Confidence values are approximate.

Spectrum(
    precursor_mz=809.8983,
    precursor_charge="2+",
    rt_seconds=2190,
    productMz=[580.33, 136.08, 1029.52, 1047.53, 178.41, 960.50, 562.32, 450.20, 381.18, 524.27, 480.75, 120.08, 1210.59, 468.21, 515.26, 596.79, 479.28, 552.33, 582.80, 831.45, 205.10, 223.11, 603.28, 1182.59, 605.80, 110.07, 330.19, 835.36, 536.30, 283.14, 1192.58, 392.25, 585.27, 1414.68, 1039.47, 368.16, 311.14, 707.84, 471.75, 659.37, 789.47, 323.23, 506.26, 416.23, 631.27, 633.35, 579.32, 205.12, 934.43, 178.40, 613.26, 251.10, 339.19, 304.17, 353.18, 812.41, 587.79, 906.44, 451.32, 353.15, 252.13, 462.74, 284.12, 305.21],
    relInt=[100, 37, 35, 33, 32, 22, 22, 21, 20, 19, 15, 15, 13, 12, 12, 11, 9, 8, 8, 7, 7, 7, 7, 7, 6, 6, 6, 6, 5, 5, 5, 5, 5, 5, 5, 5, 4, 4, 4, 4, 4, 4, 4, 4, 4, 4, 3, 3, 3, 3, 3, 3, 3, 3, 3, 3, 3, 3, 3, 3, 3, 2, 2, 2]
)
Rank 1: (+304.21)-SSTPPGESYFGVS
Confidence: secure
Mods: a TMTpro tag on the N-terminus; Molecular formula: C66[13C]7H108N14[15N]2O25; Calculated monoisotopic mass: 1617.7847 Da; Precursor mass error: -1.6 ppm; Matched intensity: 65%; Bonds covered: 8 of 12; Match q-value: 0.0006; Source protein: Serine/arginine repetitive matrix protein 2 (SRRM2, Q9UQ35); Position in protein: 1041-1053; Order not fixed by the main ion series: P4-G6, F10-G11, V12-S13
Annotation:
  580.33 b3
  136.08 Imm-Y
  1029.52 b8-H2O
  1047.53 b8
  960.50 b7
  562.32 b3-H2O
  381.18 int(PPGE)
  120.08 Imm-F
  1210.59 b9
  468.21 int(PPGES)
  479.28 b2
  552.33 a3
  831.45 b6
  205.10 int(FG)
  223.11 int(SY-CO)
  1182.59 a9
  283.14 int(YF-CO)
  1192.58 b9-H2O
  392.25 b1
  1414.68 b11
  1039.47 y10
  368.16 int(YFG)
  311.14 int(YF)
  659.37 b4-H2O
  631.27 int(PPGESY)
  205.12 y2
  251.10 int(SY)
  304.17 int(FGV)
  353.18 int(TPPG)
  252.13 int(PPG)
  284.12 int(PGE)
  305.21 cleaved tag

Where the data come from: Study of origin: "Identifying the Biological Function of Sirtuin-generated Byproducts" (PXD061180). The specimen is from Homo sapiens. Recorded for this sample: strain: HCT116; material: cell lysate; extract: soluble fraction after 48-58 °C heat gradient; multiplexed treatments: water control, O-acetyl-ADP-ribose, ADP-ribose, nicotinamide, NAD, AMP (1 mM each). Protease: trypsin. Spectra were recorded on Orbitrap Fusion Lumos using HCD fragmentation.